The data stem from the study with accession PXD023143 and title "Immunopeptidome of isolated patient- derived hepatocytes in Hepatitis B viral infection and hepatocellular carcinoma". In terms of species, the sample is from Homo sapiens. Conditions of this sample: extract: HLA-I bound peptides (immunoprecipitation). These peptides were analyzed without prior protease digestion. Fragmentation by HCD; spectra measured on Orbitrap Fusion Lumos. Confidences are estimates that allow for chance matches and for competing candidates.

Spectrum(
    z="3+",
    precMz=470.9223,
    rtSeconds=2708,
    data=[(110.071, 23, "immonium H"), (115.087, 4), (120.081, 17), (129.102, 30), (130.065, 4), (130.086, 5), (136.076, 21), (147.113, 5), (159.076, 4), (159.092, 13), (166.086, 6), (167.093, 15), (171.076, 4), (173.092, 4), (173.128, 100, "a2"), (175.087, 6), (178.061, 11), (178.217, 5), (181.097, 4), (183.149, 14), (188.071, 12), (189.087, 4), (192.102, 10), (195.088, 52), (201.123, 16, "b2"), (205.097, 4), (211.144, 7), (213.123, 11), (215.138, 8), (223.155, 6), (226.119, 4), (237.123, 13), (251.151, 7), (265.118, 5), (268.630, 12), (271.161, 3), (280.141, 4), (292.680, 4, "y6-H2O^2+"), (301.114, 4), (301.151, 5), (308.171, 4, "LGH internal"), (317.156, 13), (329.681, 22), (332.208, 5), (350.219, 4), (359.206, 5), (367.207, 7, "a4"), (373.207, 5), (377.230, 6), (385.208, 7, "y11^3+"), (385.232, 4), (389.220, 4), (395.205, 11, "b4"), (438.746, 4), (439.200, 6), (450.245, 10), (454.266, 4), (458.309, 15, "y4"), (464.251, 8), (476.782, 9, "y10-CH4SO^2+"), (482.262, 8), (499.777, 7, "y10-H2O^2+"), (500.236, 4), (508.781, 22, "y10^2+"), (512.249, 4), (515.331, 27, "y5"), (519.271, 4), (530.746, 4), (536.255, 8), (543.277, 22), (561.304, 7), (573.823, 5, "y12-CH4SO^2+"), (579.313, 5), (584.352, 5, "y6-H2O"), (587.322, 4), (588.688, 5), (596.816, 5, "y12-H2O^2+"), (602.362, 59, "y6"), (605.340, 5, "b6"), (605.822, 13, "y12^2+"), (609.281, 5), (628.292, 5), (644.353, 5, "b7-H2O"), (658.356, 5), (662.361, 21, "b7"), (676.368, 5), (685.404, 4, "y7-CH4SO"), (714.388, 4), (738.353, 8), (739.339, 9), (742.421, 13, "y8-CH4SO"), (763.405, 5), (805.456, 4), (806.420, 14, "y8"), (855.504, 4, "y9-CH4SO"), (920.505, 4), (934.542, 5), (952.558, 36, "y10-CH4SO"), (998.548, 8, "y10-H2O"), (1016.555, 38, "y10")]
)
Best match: SLGHPIGM(ox)SGARIV
ID confidence: 99%
Other contenders: -
Mods: oxidation on M8 | Molecular formula: C60H103N19O18S | Theoretical neutral mass: 1409.7449 Da | Intensity explained: 46% | Taxon: Homo sapiens | Neutral mass: 1409.745 Da